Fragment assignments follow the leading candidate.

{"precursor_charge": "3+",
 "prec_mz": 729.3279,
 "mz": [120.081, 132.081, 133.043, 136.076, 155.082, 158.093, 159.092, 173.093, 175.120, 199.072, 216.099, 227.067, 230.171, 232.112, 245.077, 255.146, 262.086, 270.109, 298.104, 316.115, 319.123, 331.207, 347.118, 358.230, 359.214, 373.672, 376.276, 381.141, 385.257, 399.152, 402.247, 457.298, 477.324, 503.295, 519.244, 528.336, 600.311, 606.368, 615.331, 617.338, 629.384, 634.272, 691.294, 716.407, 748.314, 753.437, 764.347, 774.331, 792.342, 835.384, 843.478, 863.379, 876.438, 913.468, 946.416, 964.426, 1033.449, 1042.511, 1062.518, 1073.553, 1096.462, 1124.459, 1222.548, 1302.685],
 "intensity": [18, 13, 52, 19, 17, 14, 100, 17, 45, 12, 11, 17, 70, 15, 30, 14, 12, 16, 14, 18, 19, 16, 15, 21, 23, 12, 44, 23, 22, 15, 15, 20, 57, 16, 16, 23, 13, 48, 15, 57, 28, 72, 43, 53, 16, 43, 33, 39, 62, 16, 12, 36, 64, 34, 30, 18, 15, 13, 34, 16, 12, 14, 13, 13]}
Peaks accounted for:
ion	m/z
Imm-W	159.092
b3	634.272
cleaved tag	230.171
y8	876.438
b5	792.342
y6	617.338
y7	716.407
Imm-C(cam)	133.043
y1	175.120
b4	691.294
b5-H2O	774.331
b6	863.379
y9	1062.518
a5	764.347
b7-H2O	946.416
b1	359.214
C(cam)W-CO internal	319.123
b7	964.426
TA internal	173.093
TA-H2O internal	155.082
y3	331.207
b2	519.244
a6	835.384
y5	503.295
y4	402.247
C(cam)W internal	347.118
b8	1124.459
y1-NH3	158.093
y10	1222.548
y6-NH3	600.311
a8	1096.462
TC(cam) internal	262.086
NT internal	216.099
Top hit: (tmt)-Q(deam)C(cam)N(deam)GTATC(cam)WC(cam)VNTAGVR
How sure: 99%
Molecular formula: C85[13C]4H141N26[15N]O31S3; Precursor error: +3.0 ppm; Explained intensity: 61%; Cleavages seen: 15 of 16; From protein: Epithelial cell adhesion molecule (Epcam, Q99JW5); Position in protein: 109-125; Protein's organism: Mus musculus; Stretches of unproven order: G15-V16

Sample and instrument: organism=Mus musculus. Sample conditions: strain: C57BL/6J; material: pancreatic islets.